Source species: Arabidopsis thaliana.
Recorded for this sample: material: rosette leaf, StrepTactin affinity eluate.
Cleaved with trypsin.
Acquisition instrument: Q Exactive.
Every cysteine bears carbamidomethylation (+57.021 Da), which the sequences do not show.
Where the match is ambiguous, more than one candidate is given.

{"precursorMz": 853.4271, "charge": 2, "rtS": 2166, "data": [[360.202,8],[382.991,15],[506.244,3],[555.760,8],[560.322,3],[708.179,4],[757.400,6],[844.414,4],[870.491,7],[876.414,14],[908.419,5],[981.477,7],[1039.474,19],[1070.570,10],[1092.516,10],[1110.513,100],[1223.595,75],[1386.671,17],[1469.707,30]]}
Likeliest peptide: KLFEDNEYALYTVT
Confidence: 80%
Measured neutral mass: 1704.840 Da
Assigned peaks:
  555.760 b9++
  844.414 parent-H2O++
  876.414 b7
  1039.474 b8
  1092.516 b9-H2O
  1110.513 b9
  1223.595 b10
  1386.671 b11
  1469.707 b12-H2O